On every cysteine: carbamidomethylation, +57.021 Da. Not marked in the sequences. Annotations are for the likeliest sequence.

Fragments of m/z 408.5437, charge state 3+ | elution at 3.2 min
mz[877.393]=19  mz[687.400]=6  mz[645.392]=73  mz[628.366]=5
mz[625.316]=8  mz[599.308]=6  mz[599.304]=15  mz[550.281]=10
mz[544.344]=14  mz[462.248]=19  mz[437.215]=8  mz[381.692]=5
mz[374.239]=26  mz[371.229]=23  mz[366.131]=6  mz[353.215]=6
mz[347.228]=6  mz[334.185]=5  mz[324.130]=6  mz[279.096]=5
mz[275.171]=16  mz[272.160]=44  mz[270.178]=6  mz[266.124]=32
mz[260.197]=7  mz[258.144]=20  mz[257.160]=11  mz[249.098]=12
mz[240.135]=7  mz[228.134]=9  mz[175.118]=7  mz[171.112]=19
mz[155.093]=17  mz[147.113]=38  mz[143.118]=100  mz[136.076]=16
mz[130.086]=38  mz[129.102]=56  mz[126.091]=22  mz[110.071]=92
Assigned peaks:
147.11 y1 +K
260.20 y2 +I
347.23 y3 +S
625.32 y5 +YD
266.12 b2 +HQ
462.25 b4 +PV
599.30 b5 +H
877.39 b7 +YD
129.10 y1-H2O
130.09 y1-NH3
249.10 b2-NH3
334.19 int. PVH
366.13 int. YDS
110.07 immonium H
136.08 immonium Y
Proposed peptide: HQPVHYDSIK - firm
Modifications: none
Molecular formula: C55H82N16O16
Calculated mass: 1222.6095 Da
Error: -0.2 ppm
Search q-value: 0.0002
Precursor neutral mass: 1222.609 Da

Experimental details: Proteins were subjected to digestion with trypsin. Which instrument? Orbitrap Fusion Lumos.